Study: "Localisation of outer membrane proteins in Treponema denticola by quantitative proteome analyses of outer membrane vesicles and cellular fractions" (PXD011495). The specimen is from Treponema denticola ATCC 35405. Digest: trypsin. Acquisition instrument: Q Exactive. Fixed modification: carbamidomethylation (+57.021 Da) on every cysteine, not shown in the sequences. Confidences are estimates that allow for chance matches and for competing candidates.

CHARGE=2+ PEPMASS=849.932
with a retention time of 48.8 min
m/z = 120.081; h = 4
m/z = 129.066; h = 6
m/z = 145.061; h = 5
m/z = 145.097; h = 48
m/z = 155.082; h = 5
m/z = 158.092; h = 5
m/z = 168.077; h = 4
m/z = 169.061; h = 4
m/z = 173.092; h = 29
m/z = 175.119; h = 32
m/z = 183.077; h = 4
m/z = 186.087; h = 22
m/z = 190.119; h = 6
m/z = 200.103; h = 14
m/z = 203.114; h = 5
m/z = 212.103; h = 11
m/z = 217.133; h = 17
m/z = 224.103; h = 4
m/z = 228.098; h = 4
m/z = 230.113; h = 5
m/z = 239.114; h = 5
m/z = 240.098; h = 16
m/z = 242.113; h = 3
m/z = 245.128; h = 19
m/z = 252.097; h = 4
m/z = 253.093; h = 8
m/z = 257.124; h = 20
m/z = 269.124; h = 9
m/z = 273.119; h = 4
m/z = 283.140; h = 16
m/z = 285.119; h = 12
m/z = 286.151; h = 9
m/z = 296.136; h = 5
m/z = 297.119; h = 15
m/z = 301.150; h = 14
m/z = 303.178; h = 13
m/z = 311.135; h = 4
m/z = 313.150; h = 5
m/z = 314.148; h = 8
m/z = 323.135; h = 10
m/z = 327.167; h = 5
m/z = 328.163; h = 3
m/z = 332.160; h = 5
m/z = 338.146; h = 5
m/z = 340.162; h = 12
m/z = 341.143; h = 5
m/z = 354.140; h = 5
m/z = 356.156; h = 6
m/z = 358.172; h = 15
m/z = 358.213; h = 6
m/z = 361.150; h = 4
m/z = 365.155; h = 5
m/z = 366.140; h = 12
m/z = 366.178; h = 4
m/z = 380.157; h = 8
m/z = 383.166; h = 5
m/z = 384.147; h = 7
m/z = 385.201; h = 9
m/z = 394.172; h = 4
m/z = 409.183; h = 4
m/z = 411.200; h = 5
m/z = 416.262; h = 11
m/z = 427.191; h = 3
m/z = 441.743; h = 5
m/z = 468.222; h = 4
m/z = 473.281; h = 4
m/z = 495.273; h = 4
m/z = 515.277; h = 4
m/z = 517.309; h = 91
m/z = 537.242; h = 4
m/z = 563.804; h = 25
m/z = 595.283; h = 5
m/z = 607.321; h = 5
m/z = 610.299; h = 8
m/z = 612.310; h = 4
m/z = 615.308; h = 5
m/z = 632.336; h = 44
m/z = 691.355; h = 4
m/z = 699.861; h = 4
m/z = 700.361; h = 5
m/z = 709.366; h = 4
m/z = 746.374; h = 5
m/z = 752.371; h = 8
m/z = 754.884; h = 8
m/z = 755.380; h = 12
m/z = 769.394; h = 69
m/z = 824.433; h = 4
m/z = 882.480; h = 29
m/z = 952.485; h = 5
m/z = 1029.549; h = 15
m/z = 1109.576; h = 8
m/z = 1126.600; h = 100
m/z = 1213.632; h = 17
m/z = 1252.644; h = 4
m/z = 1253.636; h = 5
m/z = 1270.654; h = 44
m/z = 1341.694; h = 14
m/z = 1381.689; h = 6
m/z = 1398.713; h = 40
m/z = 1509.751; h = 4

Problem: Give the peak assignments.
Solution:
y1 +R 175.119
y2 +Q 303.178
y3 +L 416.262
y4 +T 517.309
y5 +D 632.336
y6 +H 769.394
y7 +L 882.480
y8 +F 1029.549
y8++ 515.277
y9 +P 1126.600
y9++ 563.804
y10 +S 1213.632
y10++ 607.321
y11 +G 1270.654
y12 +A 1341.694
y13 +G 1398.713
y13++ 699.861
b2 +TA 173.092
b3 +Q 301.150
b4 +G 358.172
y1-NH3 158.092
y2-NH3 286.151
y5-NH3 615.308
y6-NH3 752.371
y9-NH3 1109.576
y11-H2O 1252.644
y11-NH3 1253.636
y13-NH3 1381.689
y14-NH3 1509.751
y14-H2O++ 754.884
y14-NH3++ 755.380
b2-H2O 155.082
b3-H2O 283.140
b4-H2O 340.162
b4-NH3 341.143
b5-H2O 411.200
b6-H2O 468.222
a2 145.097
int. GA 129.066
int. GS 145.061
int. QG 186.087
int. AQ 200.103
int. PF-CO 217.133
int. GSP-H2O 224.103
int. GSP 242.113
int. PF 245.128
int. HD 253.093
int. AQG 257.124
int. GAGS 273.119
int. AGSP 313.150
int. QGAG 314.148
int. AQGA 328.163
int. SPF 332.160
int. HDT 354.140
int. PFL 358.213
int. LHD 366.178
int. PFLH 495.273
int. PFLHD 610.299
F immonium 120.081
y13++ iso1 700.361

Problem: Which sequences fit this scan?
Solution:
  TAQGAGSPFLHDTLQR: 0.99

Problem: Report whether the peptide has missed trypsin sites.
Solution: No site was missed.

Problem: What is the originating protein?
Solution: M18 family aminopeptidase (TDE_0829, Q73PH0), residues 271 to 286.

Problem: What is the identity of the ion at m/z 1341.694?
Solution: m/z: 1341.694 | Ion: y12 | Description: the last 12 residues (AGSPFLHDTLQR), charge 1+

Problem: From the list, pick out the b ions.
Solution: b2, b3 and b4.